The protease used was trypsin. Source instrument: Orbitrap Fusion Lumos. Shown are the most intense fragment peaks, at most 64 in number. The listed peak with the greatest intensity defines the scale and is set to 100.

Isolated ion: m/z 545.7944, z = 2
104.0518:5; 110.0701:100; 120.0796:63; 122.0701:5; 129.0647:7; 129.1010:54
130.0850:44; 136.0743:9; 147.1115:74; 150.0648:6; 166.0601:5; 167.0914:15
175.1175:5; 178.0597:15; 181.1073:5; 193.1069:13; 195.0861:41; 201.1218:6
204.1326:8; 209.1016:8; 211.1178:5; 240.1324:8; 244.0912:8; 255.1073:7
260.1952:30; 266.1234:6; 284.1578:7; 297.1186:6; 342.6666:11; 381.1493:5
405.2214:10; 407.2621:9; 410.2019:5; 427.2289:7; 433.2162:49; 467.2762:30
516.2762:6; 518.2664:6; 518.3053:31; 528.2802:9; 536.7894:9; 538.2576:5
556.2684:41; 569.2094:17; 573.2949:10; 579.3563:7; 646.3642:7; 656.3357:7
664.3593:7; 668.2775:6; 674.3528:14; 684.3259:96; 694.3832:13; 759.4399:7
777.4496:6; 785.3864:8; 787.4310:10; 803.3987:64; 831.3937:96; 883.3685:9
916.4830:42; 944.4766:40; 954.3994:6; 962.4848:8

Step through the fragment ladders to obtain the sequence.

A precursor at m/z 545.7944 with charge 2+ means a neutral mass of 1089.574 Da.

y-ion series, C-terminus onward, starting at 19.018 (water plus a proton):
y1 147.1115: +128.0937 = K
y2 260.1952: +113.0837 = L/I
y3 407.2621: +147.0669 = F
y5 664.3593: +257.0972 = possibly A + W, or C(+57.02) + P, or E + Q
y6 777.4496: +113.0903 = L/I
Delta mass, final y ion to intact peptide (MH+): 313.13 = a gap, left open

b ions: N-terminus first, starting mass one proton (1.007):
b ion 427.2289: +426.2216 = a gap, left open
b ion 556.2684: +129.0395 = E
b ion 684.3259: +128.0575 = Q
b ion 831.3937: +147.0678 = F
b ion 944.4766: +113.0829 = L/I
What remains between the final b ion and the whole peptide (MH+, less water)? 128.09 = K

What the steps support is [313.13 Da]LEQFLK; they leave the rest open. Any L could be I.

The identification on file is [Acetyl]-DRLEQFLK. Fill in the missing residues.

[Acetyl]-DR accounts for the 313.13 gap (calc. 313.139).
Whole peptide: calculated 1089.582 Da, measured 1089.574.

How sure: good
Peaks accounted for: 147.11 (y1 +K); 260.20 (y2 +L); 407.26 (y3 +F); 664.36 (y5 +EQ); 777.45 (y6 +L); 467.28 (y7(2+) +R); 427.23 (b3 +[Acetyl]-DRL); 556.27 (b4 +E); 684.33 (b5 +Q); 342.67 (b5(2+)); 831.39 (b6 +F); 944.48 (b7 +L); 129.10 (y1-18); 130.09 (y1-17); 759.44 (y6-18); 297.12 (b2-17); 410.20 (b3-17); 538.26 (b4-18); 656.34 (a5); 803.40 (a6); 916.48 (a7); 536.79 (prec-18(2+)); 120.08 (imm(F))